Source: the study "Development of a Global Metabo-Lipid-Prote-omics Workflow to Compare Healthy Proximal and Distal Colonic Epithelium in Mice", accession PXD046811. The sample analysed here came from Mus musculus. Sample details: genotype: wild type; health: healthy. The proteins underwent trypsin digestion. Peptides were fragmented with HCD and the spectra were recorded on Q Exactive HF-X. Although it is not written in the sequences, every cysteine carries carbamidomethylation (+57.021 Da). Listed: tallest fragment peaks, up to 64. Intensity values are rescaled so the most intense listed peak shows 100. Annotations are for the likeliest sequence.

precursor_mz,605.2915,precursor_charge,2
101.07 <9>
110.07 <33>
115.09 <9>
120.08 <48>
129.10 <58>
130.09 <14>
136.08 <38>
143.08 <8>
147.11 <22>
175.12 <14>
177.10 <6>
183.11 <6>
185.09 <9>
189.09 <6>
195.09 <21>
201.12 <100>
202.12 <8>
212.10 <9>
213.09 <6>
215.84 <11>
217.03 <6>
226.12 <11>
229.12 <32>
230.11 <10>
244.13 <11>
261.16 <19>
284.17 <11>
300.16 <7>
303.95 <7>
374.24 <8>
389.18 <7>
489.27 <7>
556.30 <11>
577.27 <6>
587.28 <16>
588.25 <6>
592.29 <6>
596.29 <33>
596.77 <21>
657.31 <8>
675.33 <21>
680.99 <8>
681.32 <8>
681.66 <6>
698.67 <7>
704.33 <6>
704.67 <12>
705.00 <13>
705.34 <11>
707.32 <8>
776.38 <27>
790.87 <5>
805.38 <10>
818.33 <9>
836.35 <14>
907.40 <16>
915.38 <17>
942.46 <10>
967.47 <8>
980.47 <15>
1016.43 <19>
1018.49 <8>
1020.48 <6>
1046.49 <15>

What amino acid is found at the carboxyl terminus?
Lysine, i.e. K.

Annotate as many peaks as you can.
* 147.11 = y1 +K
* 261.16 = y2 +N
* 374.24 = y3 +I
* 489.27 = y4 +D
* 675.33 = y6 +AD
* 776.38 = y7 +T
* 980.47 = y9 +GF
* 230.11 = b2 +QT
* 836.35 = b8
* 129.10 = y1-H2O
* 130.09 = y1-NH3
* 244.13 = y2-NH3
* 657.31 = y6-H2O
* 212.10 = b2-H2O
* 213.09 = b2-NH3
* 818.33 = b8-H2O
* 101.07 = a1
* 202.12 = a2
* 596.29 = prec-H2O²⁺
* 596.77 = prec-NH3²⁺
* 120.08 = imm. F

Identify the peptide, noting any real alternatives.
QTGFTADDINK, 99%

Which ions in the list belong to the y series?
y1, y2, y3, y4, y6, y7 and y9.

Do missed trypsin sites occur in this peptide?
Count: 0.

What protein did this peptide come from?
Heat shock 70 kDa protein 14 (Hspa14, Q99M31), residues 321 to 331.